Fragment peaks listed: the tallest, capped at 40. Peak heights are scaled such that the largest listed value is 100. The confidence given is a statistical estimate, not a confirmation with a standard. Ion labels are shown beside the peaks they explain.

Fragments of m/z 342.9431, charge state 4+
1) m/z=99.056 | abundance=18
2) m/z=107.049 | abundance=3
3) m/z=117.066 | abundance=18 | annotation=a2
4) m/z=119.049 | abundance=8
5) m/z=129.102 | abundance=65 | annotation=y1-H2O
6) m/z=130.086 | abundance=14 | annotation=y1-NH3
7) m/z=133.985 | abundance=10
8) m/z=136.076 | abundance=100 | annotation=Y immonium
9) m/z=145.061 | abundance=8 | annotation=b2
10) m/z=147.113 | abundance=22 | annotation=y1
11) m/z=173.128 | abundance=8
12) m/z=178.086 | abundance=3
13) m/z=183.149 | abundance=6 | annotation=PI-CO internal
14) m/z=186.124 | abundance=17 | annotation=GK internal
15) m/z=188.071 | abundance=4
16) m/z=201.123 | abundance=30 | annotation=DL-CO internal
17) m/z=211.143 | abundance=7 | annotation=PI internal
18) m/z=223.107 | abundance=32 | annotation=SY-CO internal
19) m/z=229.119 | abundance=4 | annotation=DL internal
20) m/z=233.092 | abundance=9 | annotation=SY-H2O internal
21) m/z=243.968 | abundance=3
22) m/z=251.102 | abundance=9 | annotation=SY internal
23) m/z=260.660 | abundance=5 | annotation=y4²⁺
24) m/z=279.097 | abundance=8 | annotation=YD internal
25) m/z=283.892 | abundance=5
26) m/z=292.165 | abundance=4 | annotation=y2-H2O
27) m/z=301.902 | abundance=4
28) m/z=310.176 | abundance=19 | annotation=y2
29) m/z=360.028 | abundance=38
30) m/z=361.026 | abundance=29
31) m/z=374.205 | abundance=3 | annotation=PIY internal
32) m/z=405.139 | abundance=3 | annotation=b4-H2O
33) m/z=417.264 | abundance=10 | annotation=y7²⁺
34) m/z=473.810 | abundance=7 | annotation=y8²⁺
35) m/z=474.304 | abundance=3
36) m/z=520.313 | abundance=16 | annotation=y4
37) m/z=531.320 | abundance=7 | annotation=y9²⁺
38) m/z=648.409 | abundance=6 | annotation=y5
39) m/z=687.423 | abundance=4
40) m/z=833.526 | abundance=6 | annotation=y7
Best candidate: GSYDLGKKPIYK - 0.99
Modified residues: none
Chemical formula: C64H101N15O18
Calculated monoisotopic mass: 1367.7449 Da
Share of listed intensity explained: 76%
Bond coverage: 8 of 11
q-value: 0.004
Species: Homo sapiens

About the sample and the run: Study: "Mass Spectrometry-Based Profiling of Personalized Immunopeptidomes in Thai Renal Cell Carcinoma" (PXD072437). Organism of origin: Homo sapiens. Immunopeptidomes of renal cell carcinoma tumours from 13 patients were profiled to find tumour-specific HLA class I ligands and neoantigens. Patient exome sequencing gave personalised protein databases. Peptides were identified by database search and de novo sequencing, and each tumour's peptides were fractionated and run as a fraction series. Sample details: material: kidney tumour tissue; clinical group: renal cell carcinoma; extract: HLA class I immunopeptides (W6/32 immunoprecipitation); fraction: 11. Protease treatment was omitted before the peptides were measured. Measured on Q Exactive HF.